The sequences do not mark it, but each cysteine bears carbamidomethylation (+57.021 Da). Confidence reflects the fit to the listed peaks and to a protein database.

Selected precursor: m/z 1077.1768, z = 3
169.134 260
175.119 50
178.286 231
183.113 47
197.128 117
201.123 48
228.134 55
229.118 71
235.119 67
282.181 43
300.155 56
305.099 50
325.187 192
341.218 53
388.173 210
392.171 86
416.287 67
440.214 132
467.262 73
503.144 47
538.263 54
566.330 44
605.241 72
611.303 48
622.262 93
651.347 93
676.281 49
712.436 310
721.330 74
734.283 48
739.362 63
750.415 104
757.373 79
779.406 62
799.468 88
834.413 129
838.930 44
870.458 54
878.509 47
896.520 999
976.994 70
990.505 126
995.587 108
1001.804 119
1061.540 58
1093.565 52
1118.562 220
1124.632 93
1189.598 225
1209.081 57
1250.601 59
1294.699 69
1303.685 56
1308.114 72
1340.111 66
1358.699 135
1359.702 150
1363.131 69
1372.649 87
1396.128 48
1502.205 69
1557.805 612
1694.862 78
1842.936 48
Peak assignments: 1557.81 = y16; 1189.60 = y12; 1118.56 = y11; 325.19 = b4; 1359.70 = y14; 440.21 = internal PVQD; 834.41 = y7; 990.51 = y9; 622.26 = y5; 392.17 = y3; 1694.86 = y17; 721.33 = y6; 605.24 = y5-NH3; 976.99 = y19-NH3++; 779.41 = y16++; 1061.54 = y10; 228.13 = b3; 341.22 = internal AGVL; 175.12 = y1; 838.93 = y17-H2O++
Peptide matches:
1) AGVPVQDM[Oxidation]EMWQFHPTGIAGAGVLVTEGCR, 0.50
2) AGVPVQDMEM[Oxidation]WQFHPTGIAGAGVLVTEGCR, 0.40
From protein: Succinate dehydrogenase flavoprotein subunit (sdhA, P0AC43)

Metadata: Organism: Escherichia coli. Sample conditions: run type: fraction series; strain: K12; material: affinity pull-down eluate from cell lysate; genotype: SPA-tagged yacL; treatment: anti-FLAG pull-down, bait YacL; extract: sulfo-SDA crosslinked tryptic peptides, peptide size exclusion fraction; fraction: SEC fraction 06. Proteins were cut into peptides with trypsin. Data were collected on Orbitrap Fusion Lumos.